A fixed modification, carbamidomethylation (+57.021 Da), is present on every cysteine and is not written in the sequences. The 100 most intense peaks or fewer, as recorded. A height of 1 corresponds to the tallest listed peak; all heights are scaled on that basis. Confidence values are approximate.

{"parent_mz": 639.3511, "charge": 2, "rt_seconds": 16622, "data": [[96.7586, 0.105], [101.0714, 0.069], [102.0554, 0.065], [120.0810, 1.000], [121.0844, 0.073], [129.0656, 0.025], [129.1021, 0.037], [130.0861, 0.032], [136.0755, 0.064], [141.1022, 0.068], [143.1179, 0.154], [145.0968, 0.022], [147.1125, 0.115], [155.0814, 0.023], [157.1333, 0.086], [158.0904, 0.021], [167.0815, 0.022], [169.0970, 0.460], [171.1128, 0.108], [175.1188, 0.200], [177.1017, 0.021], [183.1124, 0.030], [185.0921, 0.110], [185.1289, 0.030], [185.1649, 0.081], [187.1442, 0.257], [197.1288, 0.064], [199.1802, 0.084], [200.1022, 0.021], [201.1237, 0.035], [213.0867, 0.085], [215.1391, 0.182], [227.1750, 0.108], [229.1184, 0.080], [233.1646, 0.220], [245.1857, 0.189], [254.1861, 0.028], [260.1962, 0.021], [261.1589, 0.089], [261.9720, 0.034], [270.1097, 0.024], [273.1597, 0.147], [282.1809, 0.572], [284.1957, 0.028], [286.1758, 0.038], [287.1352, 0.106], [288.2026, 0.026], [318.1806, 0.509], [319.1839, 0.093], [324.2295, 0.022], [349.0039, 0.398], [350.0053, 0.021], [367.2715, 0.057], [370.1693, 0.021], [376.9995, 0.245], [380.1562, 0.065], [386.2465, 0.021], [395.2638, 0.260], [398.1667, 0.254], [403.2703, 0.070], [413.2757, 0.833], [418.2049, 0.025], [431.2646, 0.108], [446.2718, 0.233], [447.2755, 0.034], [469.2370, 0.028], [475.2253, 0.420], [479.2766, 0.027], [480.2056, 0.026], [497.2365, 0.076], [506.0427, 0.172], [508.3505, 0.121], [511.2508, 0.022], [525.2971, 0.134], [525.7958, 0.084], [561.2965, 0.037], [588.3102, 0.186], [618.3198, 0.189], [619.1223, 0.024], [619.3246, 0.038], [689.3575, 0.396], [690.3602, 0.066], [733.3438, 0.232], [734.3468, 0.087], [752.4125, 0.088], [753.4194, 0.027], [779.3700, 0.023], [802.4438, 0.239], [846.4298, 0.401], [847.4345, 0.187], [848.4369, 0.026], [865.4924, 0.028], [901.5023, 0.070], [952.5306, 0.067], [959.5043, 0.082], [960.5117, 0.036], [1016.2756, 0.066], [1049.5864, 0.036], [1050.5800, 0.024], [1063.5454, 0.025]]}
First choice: LDPSIYESLLK [90%]
Precursor error: -3.0 ppm | Bonds covered: 7 of 10 | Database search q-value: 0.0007 | Residues the ladder does not order: L1-D2, E7-L9
Annotation: Imm-E = 102.0554; y1-H2O = 129.1021; y1-NH3 = 130.0861; Imm-Y = 136.0755; y1 = 147.1125; a2 = 201.1237; b2 = 229.1184; y2 = 260.1962; y5-H2O^2+ = 286.1758; y9^2+ = 525.2971; y9^2+ 13C = 525.7958; b6 = 689.3575; b6 13C = 690.3602; y6 = 752.4125; y6 13C = 753.4194; y7 = 865.4924; y8 = 952.5306; y9 = 1049.5864

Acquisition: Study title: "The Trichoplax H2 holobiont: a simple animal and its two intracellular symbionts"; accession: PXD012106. Organism of origin: Trichoplax sp. H2. Recorded for this sample: material: whole animals. Digestion of the proteins employed trypsin. Acquisition details: instrument Q Exactive, fragmentation HCD.